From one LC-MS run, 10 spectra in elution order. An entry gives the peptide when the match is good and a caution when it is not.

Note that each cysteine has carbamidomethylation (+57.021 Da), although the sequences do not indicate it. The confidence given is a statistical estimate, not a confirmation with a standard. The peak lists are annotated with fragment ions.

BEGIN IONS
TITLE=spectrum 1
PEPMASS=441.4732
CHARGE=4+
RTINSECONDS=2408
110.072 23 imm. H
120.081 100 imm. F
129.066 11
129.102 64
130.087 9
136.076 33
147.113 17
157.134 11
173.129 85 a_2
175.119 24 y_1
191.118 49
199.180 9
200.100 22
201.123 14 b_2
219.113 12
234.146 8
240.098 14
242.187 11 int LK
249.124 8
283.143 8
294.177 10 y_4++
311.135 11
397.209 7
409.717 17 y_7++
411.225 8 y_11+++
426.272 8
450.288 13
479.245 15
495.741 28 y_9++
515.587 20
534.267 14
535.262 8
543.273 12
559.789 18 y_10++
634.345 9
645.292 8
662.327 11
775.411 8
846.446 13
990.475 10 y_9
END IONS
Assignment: SLESDLKGDSSGHFKR, probability 99%

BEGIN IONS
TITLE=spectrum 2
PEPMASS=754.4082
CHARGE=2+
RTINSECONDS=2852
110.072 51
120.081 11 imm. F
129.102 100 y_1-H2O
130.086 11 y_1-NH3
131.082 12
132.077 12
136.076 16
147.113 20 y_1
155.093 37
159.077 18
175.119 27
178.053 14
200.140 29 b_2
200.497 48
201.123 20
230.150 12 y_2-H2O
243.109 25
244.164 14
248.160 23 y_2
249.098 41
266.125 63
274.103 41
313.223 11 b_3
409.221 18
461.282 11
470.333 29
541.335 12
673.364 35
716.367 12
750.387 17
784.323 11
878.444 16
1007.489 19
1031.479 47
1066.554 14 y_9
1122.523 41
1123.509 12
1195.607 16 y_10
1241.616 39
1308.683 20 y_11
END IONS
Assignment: AKLETNFNTLQTK, probability 90%

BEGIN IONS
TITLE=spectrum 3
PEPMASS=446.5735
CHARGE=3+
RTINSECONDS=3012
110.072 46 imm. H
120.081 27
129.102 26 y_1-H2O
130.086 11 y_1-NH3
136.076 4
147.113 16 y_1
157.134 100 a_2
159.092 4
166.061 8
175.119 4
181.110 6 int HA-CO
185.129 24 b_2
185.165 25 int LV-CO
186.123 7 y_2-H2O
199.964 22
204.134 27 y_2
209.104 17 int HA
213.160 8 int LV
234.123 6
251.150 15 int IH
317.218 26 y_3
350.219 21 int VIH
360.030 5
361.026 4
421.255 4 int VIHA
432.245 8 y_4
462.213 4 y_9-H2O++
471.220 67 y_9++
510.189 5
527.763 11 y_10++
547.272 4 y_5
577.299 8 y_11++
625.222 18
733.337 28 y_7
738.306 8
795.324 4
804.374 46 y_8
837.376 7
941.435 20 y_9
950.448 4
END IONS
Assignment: ALVIHAGEDDLGK, probability 99%

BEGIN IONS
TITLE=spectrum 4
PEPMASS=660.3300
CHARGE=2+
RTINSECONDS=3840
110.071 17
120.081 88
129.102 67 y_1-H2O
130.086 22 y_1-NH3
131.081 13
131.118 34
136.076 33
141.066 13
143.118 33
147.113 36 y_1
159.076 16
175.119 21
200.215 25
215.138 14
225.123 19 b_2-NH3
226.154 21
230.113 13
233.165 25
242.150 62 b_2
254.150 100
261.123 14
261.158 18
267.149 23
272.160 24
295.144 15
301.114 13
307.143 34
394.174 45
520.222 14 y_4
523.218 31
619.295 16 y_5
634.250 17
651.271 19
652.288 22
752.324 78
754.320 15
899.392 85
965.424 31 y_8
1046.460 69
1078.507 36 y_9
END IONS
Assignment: LQISCVVEDEK, probability 99%

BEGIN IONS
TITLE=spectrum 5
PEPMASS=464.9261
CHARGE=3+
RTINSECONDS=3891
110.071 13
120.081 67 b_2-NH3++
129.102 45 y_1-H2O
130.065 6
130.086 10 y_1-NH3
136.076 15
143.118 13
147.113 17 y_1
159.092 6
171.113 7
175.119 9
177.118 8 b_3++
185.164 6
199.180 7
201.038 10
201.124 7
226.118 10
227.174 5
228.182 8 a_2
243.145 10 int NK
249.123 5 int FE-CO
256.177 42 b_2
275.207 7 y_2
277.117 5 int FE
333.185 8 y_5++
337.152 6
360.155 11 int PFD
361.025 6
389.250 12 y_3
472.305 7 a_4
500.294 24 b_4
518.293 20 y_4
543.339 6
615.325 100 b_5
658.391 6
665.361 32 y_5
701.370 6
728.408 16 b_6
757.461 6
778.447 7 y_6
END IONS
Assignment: RVPFDLFENKK, probability 99%

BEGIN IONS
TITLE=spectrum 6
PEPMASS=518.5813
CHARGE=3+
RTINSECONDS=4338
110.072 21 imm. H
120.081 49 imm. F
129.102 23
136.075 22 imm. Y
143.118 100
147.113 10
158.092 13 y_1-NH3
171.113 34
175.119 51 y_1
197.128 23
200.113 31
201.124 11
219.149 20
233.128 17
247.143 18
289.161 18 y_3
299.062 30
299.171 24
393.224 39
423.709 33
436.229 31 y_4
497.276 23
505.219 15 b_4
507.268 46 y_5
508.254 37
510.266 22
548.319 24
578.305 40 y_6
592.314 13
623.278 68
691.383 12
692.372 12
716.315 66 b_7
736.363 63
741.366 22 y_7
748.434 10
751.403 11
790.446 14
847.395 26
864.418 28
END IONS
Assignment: HFYGPGGPYAAFGGR, probability 99%
Likely also present: GLQIDDFAR (2+, m/z 517.77): 171.113 [b_2]; 299.171 [b_3]; 393.224 [y_3]; 508.254 [y_4]; 623.278 [y_5]; 736.363 [y_6]; 864.418 [y_7]

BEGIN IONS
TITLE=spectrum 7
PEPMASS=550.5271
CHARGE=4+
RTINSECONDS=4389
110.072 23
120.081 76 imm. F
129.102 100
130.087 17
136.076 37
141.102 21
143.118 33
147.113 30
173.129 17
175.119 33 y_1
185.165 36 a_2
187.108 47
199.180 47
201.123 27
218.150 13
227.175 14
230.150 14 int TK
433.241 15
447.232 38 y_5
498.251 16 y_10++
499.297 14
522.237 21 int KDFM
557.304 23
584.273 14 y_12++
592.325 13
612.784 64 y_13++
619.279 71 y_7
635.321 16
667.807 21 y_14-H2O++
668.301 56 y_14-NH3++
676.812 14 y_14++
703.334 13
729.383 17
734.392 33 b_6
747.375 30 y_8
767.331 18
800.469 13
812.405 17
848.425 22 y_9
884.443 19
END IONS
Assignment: VIKDFMIQGGDFTKGDGTGGR, probability 99%

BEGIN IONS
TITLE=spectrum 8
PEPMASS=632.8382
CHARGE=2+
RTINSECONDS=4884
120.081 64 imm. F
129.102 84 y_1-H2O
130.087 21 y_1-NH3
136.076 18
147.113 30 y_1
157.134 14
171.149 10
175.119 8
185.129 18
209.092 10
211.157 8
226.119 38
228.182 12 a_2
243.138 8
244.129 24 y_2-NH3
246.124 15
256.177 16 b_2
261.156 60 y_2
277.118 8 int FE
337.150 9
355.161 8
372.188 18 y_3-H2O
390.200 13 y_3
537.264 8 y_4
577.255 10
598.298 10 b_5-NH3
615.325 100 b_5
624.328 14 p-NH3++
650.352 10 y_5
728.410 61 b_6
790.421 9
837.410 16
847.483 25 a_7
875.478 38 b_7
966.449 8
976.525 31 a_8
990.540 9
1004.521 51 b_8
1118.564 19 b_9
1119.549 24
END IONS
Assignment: RVPFDLFENK, probability 99%

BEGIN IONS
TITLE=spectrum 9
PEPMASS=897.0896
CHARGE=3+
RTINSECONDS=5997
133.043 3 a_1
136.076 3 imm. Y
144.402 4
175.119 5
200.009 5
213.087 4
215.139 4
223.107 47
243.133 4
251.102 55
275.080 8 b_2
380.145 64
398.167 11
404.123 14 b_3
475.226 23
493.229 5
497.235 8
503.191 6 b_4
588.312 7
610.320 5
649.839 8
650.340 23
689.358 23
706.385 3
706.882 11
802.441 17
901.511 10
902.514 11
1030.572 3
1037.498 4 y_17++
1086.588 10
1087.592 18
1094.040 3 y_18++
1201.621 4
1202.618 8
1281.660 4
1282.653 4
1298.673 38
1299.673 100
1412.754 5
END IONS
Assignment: CNEVIAWLDANQLAEKEEYEHK, probability 60%

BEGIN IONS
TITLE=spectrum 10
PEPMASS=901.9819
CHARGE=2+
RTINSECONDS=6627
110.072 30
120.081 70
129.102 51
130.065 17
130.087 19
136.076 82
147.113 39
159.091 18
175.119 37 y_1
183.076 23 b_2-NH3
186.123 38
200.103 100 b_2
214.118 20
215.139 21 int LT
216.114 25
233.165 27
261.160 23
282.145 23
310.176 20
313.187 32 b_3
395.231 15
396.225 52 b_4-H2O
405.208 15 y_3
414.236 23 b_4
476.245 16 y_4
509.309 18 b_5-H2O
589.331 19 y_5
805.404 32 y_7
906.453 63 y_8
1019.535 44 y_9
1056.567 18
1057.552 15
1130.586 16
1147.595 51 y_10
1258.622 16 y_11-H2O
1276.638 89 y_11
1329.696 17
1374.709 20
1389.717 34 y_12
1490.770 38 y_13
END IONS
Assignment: AQLTIEQLTSELATER, probability 99%

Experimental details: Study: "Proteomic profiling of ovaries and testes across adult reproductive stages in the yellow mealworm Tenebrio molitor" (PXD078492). organism=Tenebrio molitor. Gonad proteins digested to peptides; EASY-nLC 1200 with C18 trap and 15 cm analytical column, 120-min gradient, Q Exactive HF, data-dependent acquisition. Protein digestion was performed with trypsin. Run on Q Exactive HF, fragmented with HCD.